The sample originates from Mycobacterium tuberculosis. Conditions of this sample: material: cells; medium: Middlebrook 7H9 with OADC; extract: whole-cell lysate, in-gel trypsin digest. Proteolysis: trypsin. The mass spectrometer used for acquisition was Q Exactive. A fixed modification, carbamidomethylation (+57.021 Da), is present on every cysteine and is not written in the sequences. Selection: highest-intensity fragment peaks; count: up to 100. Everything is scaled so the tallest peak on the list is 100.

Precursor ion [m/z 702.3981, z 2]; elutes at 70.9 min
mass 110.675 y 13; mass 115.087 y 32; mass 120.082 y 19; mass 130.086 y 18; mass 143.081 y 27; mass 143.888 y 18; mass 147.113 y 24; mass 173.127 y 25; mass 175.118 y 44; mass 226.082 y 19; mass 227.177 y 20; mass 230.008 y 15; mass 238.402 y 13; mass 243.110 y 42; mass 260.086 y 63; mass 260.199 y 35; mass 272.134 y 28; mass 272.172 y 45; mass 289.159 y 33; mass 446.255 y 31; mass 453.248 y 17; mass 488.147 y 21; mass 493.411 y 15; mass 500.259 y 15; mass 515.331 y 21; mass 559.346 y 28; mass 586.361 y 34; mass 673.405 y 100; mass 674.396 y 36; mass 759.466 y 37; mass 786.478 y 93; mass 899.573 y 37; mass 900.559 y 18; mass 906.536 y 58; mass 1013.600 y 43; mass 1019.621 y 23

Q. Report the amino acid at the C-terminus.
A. Lysine, written K.

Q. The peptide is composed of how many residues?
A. The peptide is 13 residues long.

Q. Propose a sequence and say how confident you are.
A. AANQLFTVLGELK (secure, 99%)

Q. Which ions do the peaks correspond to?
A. 115.087 -> a2; 120.082 -> imm. F; 130.086 -> y1-NH3; 143.081 -> b2; 147.113 -> y1; 260.199 -> y2; 446.255 -> y4; 559.346 -> y5; 759.466 -> y7; 906.536 -> y8; 1019.621 -> y9